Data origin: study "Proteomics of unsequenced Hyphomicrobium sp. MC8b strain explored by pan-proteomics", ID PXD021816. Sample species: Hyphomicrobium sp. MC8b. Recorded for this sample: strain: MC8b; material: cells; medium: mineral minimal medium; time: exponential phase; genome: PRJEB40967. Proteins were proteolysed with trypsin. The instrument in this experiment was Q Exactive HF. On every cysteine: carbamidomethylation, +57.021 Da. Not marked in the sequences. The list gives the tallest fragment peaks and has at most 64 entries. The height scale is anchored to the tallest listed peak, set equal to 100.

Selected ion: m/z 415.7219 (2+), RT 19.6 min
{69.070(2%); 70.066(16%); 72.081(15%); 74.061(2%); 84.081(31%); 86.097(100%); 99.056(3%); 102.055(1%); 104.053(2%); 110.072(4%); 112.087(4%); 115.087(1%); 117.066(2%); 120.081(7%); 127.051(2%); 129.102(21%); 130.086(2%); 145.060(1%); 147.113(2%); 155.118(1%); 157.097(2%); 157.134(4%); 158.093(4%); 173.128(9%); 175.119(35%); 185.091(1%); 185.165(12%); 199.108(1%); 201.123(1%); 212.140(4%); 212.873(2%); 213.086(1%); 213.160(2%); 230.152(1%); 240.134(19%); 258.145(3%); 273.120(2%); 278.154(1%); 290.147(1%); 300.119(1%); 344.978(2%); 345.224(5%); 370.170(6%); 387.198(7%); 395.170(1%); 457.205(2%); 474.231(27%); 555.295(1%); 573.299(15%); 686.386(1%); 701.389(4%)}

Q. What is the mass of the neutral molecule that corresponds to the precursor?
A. 829.429 Da, from (m/z − 1.00728) × 2.

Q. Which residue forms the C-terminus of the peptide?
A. Arginine, symbol R.

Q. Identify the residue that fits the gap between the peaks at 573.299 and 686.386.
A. A gap of 113.087 fits leucine or isoleucine (L/I), residue mass 113.084.

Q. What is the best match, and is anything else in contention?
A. GSLVSPDR (confidence 0.99)

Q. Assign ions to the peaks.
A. 86.097 imm L/I, 175.119 y1, 474.231 y4, 240.134 b3-H2O, 70.066 imm P, 573.299 y5, 72.081 imm V, 185.165 internal LV-CO, 173.128 internal SL-CO, 387.198 y3, 370.170 y3-NH3, 112.087 imm R-NH3, 158.093 y1-NH3, 258.145 b3, 117.066 a2, 213.160 internal LV, 157.097 internal SP-CO, 127.051 b2-H2O, 273.120 y2-NH3, 457.205 y4-NH3, 145.060 b2, 185.091 internal SP, 686.386 y6, 213.086 internal PD, 201.123 internal SL, 290.147 y2, 230.152 a3, 555.295 y5-H2O, 300.119 internal SPD

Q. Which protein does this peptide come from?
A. Alanine--tRNA ligase (alaS, A0A1I7N360, Hyphomicrobium facile), residues 643 to 650 (shared; other genes: 1).